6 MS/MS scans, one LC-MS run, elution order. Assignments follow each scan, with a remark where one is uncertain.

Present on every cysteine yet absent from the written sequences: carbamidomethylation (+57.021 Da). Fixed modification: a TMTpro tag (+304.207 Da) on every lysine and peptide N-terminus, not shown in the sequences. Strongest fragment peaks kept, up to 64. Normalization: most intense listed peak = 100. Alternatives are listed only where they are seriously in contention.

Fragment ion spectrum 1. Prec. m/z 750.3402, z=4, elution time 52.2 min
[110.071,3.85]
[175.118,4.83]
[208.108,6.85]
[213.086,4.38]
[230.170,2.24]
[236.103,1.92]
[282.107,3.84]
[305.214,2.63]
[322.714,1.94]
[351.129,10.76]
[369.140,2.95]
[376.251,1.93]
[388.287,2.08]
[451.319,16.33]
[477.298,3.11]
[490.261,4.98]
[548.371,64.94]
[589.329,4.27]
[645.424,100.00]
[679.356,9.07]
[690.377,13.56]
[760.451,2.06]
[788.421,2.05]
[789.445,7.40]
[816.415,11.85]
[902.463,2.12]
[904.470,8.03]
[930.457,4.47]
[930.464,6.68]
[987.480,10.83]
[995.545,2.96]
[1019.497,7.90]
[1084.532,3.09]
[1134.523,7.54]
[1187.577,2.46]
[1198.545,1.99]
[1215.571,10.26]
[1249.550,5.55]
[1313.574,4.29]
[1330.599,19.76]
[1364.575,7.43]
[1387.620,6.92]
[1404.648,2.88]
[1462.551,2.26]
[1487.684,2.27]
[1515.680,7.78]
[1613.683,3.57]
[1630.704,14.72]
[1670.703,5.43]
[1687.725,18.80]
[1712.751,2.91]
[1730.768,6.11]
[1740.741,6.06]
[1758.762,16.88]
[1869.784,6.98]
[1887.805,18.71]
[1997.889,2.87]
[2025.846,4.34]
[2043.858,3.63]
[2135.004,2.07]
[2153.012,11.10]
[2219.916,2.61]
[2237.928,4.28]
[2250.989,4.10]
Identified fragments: 451.319 y1 +K | 548.371 y2 +P | 645.424 y3 +P | 760.451 y4 +D | 376.251 b1 +A | 679.356 b4 +SSE | 816.415 b5 +H | 930.457 b6 +N | 987.480 b7 +G | 1084.532 b8 +P | 1215.571 b9 +M | 1330.599 b10 +D | 1387.620 b11 +G | 1515.680 b12 +Q | 1630.704 b13 +N[Deamidated] | 1687.725 b14 +G | 1758.762 b15 +A | 1887.805 b16 +E | 1198.545 b9-17 | 1313.574 b10-17 | 1613.683 b13-17 | 1670.703 b14-17 | 1740.741 b15-18 | 1869.784 b16-18 | 2043.858 b18-98 | 788.421 a5 | 902.463 a6 | 1187.577 a9 | 1487.684 a12 | 1730.768 a15 | 213.086 PD internal | 110.071 Imm-H | 305.214 cleaved tag
Likeliest peptide: ASSEHNGPMDGQN[Deamidated]GAES[Phospho]SPDPPK
Confidence: highly likely, 90%
Elemental formula: C108[13C]14H191N30[15N]4O49PS
Precursor mass error: +0.3 ppm
Organism: Rattus norvegicus
Order taken from the database: S2-E4, S17-P19

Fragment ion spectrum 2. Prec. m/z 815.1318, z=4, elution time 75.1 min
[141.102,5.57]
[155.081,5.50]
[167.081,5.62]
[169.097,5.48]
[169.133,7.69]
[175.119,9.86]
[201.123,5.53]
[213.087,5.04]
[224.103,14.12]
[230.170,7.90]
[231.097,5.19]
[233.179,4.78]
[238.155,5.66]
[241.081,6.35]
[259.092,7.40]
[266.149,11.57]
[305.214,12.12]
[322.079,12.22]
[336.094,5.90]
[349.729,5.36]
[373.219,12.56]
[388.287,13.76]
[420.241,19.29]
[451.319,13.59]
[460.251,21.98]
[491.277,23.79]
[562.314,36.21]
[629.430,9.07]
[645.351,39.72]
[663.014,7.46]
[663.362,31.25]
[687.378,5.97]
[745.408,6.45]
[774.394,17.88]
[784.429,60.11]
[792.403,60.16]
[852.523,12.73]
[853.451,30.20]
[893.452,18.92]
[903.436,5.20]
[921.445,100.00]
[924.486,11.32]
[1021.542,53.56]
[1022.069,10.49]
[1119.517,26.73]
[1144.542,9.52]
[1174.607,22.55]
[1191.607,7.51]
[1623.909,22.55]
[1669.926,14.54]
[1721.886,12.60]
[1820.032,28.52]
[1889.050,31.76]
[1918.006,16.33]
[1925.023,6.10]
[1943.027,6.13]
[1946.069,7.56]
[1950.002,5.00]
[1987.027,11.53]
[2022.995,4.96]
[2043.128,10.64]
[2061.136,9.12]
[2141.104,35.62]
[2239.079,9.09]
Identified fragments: 175.119 y1 +R | 373.219 y3 +PT | 460.251 y4 +S | 687.378 y6 +VQ | 784.429 y7 +P | 1119.517 y10 +PAS[Phospho] | 420.241 b1 +D | 491.277 b2 +A | 562.314 b3 +A | 663.362 b4 +T | 792.403 b5 +E | 921.445 b6 +E | 853.451 y8-98 | 924.486 y9-98 | 1021.542 y10-98 | 1721.886 y13-98 | 1918.006 y15-98 | 2239.079 y18-98 | 645.351 b4-18 | 774.394 b5-18 | 903.436 b6-18 | 1144.542 b9-98 | 893.452 a6 | 141.102 PA-28 internal | 155.081 PG internal | 169.097 PA internal | 213.087 TE-18 internal | 231.097 TE internal | 241.081 EE-18 internal | 259.092 EE internal | 322.079 PGS[Phospho] internal | 336.094 PAS[Phospho] internal | 629.430 PVK internal | 305.214 cleaved tag
Likeliest peptide: DAATEEPGS[Phospho]PVKST[Phospho]PAS[Phospho]PVQSPTR
Confidence: about even, 60%
Other candidates: DAATEEPGS[Phospho]PVKS[Phospho]TPAS[Phospho]PVQSPTR (less likely, 35%)
The fragments leave the site open.
Organism: Rattus norvegicus

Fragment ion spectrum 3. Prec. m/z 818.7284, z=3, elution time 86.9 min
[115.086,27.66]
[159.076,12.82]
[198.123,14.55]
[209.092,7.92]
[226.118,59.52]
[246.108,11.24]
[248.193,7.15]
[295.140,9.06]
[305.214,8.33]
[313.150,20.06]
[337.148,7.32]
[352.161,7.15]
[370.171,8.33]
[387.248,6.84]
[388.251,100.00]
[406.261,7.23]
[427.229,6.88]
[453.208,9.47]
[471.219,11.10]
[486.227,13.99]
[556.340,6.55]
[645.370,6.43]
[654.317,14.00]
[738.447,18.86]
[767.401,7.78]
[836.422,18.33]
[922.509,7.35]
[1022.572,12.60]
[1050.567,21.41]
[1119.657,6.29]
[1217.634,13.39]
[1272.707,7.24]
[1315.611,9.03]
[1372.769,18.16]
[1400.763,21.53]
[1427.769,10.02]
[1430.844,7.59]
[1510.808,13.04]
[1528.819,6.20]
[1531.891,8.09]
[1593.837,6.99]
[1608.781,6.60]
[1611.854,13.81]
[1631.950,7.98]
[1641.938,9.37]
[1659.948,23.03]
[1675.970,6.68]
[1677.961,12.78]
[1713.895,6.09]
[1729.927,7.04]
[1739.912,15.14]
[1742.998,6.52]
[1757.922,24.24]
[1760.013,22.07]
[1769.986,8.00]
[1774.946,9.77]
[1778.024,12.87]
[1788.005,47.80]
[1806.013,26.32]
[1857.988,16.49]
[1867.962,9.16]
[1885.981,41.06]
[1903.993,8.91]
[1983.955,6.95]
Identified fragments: 406.261 b1 +T | 305.214 cleaved tag
Likeliest peptide: TEVVET[Phospho]TQVYTEEETRR
Confidence: less likely, 15%
Other candidates: T[Phospho]RT[Phospho]PDEVLEAEAEPK isolated at M+1 (less likely, 5%)
More than one sequence is compatible with the scan.

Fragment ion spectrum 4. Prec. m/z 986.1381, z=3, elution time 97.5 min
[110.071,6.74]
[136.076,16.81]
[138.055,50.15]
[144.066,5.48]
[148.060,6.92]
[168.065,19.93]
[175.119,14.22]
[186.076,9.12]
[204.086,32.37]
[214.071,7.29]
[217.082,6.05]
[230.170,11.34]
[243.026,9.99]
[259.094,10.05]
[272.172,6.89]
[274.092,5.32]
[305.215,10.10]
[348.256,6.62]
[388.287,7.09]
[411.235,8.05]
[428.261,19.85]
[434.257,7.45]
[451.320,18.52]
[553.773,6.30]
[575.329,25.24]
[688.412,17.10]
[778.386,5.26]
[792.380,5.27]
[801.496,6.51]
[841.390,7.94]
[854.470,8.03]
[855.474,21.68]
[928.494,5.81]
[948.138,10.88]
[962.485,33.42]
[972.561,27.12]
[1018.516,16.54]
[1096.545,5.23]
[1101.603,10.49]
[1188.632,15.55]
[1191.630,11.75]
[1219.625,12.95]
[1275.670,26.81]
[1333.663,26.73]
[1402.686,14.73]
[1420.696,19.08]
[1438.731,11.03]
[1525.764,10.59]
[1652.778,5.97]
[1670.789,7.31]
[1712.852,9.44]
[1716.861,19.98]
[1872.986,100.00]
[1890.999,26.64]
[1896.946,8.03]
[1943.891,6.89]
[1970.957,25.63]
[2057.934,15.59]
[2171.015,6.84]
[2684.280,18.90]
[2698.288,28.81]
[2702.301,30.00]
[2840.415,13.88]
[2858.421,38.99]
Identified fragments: 175.119 y1 +R | 428.261 y4 +PGV | 575.329 y5 +F | 688.412 y6 +I | 801.496 y7 +L | 972.561 y9 +GN | 1101.603 y10 +E | 1188.632 y11 +S | 1275.670 y12 +S | 1438.731 y13 +Y | 1525.764 y14 +S | 1896.946 y18 | 411.235 y4-17 | 962.485 b6-98 | 553.773 b8-98^2+ | 1219.625 b9-98 | 1333.663 b10-98 | 1420.696 b11-98 | 792.380 b12-98^2+ | 1670.789 b13-98 | 1943.891 b16-98 | 2057.934 b17-98 | 2171.015 b18-98 | 136.076 Imm-Y | 305.215 cleaved tag
Likeliest peptide: S[Phospho]RESTDGSINSYSSEGNLIFPGVR
Confidence: about even, 40%
Other candidates: SRES[Phospho]TDGSINSYSSEGNLIFPGVR (less likely, 35%); SREST[Phospho]DGSINSYSSEGNLIFPGVR (less likely, 20%); SRESTDGS[Phospho]INSYSSEGNLIFPGVR (less likely, 5%)
The fragments leave the site open.
Organism: Rattus norvegicus

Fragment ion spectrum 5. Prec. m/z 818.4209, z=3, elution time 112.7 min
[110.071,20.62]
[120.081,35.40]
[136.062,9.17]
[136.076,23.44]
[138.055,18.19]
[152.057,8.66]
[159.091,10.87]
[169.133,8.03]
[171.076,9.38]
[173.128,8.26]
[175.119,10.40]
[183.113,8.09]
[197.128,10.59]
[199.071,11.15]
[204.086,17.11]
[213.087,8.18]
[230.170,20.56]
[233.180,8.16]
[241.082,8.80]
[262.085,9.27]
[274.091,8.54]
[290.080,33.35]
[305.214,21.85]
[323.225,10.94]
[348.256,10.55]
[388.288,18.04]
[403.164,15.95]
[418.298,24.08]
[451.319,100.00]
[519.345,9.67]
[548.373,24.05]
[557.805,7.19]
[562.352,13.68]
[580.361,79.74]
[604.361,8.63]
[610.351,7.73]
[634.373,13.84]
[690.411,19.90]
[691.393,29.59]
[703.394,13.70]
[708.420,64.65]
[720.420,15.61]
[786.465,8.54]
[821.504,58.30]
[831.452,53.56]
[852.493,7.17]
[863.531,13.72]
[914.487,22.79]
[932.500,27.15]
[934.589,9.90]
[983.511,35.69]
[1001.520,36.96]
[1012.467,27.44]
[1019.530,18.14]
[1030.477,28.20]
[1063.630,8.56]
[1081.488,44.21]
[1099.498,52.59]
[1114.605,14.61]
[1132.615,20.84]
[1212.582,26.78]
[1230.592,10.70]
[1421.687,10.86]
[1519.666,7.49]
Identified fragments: 451.319 y1 +K | 580.361 y2 +E | 708.420 y3 +Q | 821.504 y4 +L | 934.589 y5 +I | 1063.630 y6 +E | 418.298 b1 +L | 519.345 b2 +T | 634.373 b3 +N[Deamidated] | 1030.477 b6 +SQT[Phospho] | 1230.592 b8 +SL | 1519.666 b10 +CE | 562.352 y2-18 | 690.411 y3-18 | 691.393 y3-17 | 703.394 b4-18 | 831.452 b5-18 | 932.500 b6-98 | 1012.467 b6-18 | 1019.530 b7-98 | 1099.498 b7-18 | 1132.615 b8-98 | 1212.582 b8-18 | 1421.687 b10-98 | 262.085 CE-28 internal | 290.080 CE internal | 403.164 LCE internal | 305.214 cleaved tag
Likeliest peptide: LTN[Deamidated]SQT[Phospho]SLCEILQEK
Confidence: more likely than not, 80%
Other candidates: LTNSQ[Deamidated]T[Phospho]SLCEILQEK (less likely, 10%)
Organism: Rattus norvegicus

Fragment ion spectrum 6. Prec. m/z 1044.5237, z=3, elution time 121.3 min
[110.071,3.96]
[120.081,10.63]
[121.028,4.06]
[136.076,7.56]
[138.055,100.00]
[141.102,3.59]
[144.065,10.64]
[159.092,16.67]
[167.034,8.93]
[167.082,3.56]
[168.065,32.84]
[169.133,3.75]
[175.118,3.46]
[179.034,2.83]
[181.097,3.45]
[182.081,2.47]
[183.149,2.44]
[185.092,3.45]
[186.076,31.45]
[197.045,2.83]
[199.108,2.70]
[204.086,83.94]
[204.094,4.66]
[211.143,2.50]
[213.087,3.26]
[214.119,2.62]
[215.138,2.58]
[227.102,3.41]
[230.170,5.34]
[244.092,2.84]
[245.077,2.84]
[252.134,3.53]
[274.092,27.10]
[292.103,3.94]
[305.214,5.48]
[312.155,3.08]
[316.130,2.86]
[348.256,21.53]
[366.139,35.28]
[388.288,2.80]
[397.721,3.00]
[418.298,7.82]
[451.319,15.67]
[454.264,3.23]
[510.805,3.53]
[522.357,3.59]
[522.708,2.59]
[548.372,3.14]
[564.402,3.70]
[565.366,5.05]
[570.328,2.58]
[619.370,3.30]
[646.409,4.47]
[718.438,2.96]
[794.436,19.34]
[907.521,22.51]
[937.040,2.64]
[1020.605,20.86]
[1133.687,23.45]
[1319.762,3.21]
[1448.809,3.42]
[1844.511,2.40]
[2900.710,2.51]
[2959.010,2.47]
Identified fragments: 182.081 y1 +Y | 418.298 b1 +I | 565.366 b2 +F | 794.436 b4 +ND | 907.521 b5 +L | 1020.605 b6 +L | 1133.687 b7 +L | 1319.762 b8 +W | 1448.809 b9 +E | 120.081 Imm-F | 136.076 Imm-Y | 159.092 Imm-W | 305.214 cleaved tag
Likeliest peptide: IFNDLLLWEPTAPS[Phospho]PVETLENVSY
Confidence: about even, 50%
Other candidates: IFNDLLLWEPTAPSPVETLENVS[Phospho]Y (less likely, 15%); IFNDLLLWEPTAPSPVET[Phospho]LENVSY (less likely, 10%); IFNDLLLWEPTAPSPVETLENVSY[Phospho] (less likely, 5%)
The fragments leave the site open.
Organism: Rattus norvegicus

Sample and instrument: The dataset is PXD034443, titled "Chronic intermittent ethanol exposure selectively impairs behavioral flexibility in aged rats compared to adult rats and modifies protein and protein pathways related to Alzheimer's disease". Material from Rattus norvegicus was analysed. Experimental condition: material: hippocampus; time: aged (70 weeks old at start); extract: phosphopeptide enrichment; tmt mix: ethanol gavage and water gavage rats; fraction: 11. Protein cleavage by trypsin. Run on Q Exactive HF.